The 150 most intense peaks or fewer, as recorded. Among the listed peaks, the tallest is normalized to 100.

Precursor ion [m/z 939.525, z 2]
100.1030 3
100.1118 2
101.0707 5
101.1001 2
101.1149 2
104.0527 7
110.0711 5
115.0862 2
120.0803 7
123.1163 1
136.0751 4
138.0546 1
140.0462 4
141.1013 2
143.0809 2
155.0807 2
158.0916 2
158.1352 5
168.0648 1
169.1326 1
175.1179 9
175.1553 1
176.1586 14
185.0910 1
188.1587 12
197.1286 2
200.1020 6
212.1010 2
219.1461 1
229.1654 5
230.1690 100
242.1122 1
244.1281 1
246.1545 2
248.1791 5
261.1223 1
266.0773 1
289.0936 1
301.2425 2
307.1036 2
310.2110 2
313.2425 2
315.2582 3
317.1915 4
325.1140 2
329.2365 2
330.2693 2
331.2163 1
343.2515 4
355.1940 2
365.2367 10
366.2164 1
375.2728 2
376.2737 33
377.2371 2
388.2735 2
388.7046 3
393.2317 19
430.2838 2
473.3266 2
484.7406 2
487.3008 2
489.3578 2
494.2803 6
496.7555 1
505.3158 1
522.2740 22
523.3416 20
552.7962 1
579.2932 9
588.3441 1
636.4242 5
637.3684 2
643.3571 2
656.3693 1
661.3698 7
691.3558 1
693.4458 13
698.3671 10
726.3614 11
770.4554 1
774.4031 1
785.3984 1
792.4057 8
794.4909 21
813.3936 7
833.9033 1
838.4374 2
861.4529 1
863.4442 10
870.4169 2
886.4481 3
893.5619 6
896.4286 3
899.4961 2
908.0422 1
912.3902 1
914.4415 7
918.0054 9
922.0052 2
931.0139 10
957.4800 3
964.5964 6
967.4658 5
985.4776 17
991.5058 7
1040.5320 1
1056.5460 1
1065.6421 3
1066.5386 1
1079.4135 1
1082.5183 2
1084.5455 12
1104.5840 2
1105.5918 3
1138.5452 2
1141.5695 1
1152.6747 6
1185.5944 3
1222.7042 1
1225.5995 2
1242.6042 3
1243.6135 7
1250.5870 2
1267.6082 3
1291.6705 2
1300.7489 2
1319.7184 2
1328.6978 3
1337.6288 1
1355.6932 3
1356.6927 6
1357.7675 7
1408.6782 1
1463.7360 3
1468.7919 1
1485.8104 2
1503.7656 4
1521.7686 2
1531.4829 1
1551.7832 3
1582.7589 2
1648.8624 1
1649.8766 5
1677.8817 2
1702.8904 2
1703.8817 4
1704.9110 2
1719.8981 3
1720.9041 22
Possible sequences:
  (+229.16)-YEGFSTAVTGLFK(+229.16): 0.99
Molecular formula: C83[13C]8H138N16[15N]2O24
Calculated monoisotopic mass: 1877.0340 Da
Intensity explained: 54%
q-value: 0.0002
Order taken from the database: none
Explained peaks:
376.27  y1
523.34  y2
636.42  y3
693.45  y4
794.49  y5
893.56  y6
964.60  y7
1065.64  y8
1152.67  y9
1485.81  y12
393.23  b1
522.27  b2
579.29  b3
726.36  b4
813.39  b5
914.44  b6
985.48  b7
1084.55  b8
1185.59  b9
1242.60  b10
1355.69  b11
1468.79  y12-NH3
896.43  b6-H2O
967.47  b7-H2O
1066.54  b8-H2O
365.24  a1
494.28  a2
698.37  a4
785.40  a5
886.45  a6
957.48  a7
1056.55  a8
931.01  parent-NH3++
120.08  F immonium
136.08  Y immonium
230.17  whole tag

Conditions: Species sampled: Nematostella vectensis. Experimental condition: material: decellularized mesoglea (extracellular matrix). Proteins were cut into peptides with trypsin. Note that the instrument was Q Exactive.